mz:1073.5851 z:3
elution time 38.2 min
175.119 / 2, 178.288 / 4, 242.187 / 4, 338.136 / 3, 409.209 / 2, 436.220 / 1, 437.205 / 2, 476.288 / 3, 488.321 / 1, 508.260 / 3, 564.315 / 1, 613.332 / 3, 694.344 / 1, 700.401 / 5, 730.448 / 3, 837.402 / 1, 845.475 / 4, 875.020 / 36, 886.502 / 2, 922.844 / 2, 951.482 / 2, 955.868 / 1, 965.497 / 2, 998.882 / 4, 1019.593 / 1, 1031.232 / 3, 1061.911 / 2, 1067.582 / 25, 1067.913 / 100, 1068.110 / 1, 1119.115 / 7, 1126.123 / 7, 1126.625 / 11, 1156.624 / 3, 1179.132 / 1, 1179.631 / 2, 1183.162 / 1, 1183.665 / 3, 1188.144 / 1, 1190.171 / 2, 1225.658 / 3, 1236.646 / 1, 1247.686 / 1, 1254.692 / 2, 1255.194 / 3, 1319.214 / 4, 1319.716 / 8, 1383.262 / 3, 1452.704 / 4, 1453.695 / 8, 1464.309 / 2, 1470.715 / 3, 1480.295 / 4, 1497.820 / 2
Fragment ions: 175.12 = y1+; 488.32 = y4+; 730.45 = y6+; 845.48 = y7+; 1156.62 = y10+; 875.02 = y15++; 1119.12 = y19++; 1183.16 = y20++; 1254.69 = y21++; 1319.21 = y22++; 1383.26 = y23++; 1470.72 = b12+; 338.14 = b3-NH3+; 436.22 = b4-H2O+; 437.21 = b4-NH3+; 564.32 = b5-H2O+; 694.34 = b6-NH3+; 837.40 = b7-NH3+; 965.50 = b8-NH3+; 1452.70 = b12-H2O+; 1453.70 = b12-NH3+; 1179.13 = b20-NH3++; 1236.65 = b21-NH3++; 1067.58 = p-H2O+++; 1067.91 = p-NH3+++; 1179.63 = b20-NH3++ isotope; 1183.67 = y20++ isotope; 1255.19 = y21++ isotope; 1319.72 = y22++ isotope
Interpretation: QPEVKEE[Methyl]KPEFDPILLRPVDDLELTVR
How sure: 0.30
Neutral mass: 3217.733 Da

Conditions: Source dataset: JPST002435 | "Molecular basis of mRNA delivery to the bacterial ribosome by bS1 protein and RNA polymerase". organism=Escherichia coli. The digesting enzyme was trypsin. For these measurements the instrument was Orbitrap Fusion Lumos and fragmentation was done by HCD.